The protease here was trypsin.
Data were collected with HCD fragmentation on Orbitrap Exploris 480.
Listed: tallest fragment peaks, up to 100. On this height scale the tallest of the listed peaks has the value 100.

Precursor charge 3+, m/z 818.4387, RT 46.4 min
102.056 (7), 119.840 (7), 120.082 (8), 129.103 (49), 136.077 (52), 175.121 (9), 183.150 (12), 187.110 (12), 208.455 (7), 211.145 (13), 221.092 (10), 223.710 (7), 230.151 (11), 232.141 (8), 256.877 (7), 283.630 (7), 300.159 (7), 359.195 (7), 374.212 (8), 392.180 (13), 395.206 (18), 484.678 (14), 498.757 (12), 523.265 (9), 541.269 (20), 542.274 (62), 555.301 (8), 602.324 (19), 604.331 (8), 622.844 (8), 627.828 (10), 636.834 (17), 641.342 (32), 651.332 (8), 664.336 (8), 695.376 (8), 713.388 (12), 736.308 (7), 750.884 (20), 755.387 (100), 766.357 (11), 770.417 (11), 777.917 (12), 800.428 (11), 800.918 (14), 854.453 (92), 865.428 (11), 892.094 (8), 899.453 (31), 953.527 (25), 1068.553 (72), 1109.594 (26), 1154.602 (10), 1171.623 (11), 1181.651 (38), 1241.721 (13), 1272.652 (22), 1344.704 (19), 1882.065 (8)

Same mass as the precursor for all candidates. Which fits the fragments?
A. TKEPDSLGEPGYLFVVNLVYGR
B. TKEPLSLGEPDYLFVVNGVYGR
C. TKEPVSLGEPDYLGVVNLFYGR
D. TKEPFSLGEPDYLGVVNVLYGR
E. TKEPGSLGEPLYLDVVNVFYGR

The answer is E.

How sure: 99%
Peak assignments:
| m/z | ion |
|---|---|
| 102.056 | immonium E |
| 120.082 | immonium F |
| 136.077 | immonium Y |
| 175.121 | y1 |
| 183.150 | int(PL-28) |
| 211.145 | int(PL) |
| 221.092 | int(YG) |
| 230.151 | b2 |
| 232.141 | y2 |
| 300.159 | int(LGE) |
| 359.195 | b3 |
| 374.212 | int(PLY) |
| 395.206 | y3 |
| 498.757 | b10^2 |
| 541.269 | int(PGSLGE) |
| 542.274 | y4 |
| 555.301 | b11^2 |
| 602.324 | int(PLYLD) |
| 627.828 | b12-18^2 |
| 636.834 | b12^2 |
| 641.342 | y5 |
| 664.336 | y11-17^2 |
| 695.376 | b7-18 |
| 713.388 | b7 |
| 750.884 | b14^2 |
| 755.387 | y6 |
| 770.417 | b8 |
| 777.917 | y13^2 |
| 800.428 | b15^2 |
| 854.453 | y7 |
| 899.453 | b9 |
| 953.527 | y8 |
| 1068.553 | y9 |
| 1109.594 | b11 |
| 1181.651 | y10 |
| 1272.652 | b12 |
| 1344.704 | y11 |